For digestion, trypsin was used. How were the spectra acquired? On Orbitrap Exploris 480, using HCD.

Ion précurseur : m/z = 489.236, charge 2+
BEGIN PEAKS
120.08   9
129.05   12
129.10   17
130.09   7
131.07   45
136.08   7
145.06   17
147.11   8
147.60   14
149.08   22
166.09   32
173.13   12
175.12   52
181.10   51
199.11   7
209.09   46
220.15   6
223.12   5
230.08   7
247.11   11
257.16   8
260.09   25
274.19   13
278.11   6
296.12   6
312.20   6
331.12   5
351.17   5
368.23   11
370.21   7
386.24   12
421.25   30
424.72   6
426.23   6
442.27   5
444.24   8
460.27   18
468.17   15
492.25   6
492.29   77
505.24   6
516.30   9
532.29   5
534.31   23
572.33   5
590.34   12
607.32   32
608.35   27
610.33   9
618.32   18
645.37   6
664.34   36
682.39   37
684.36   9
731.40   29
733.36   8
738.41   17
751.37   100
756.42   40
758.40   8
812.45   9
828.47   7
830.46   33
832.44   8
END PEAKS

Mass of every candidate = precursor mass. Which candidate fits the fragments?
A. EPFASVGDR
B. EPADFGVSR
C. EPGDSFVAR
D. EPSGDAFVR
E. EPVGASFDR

D

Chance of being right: 99%
Explained peaks: 120.08 imm. F; 175.12 y1; 199.11 a2; 209.09 b2-H2O; 257.16 y2-NH3; 260.09 internal SGD; 274.19 y2; 296.12 b3-H2O; 331.12 internal SGDA; 421.25 y3; 424.72 y8++; 468.17 b5-H2O; 492.29 y4; 607.32 y5; 664.34 y6; 733.36 y7-H2O; 751.37 y7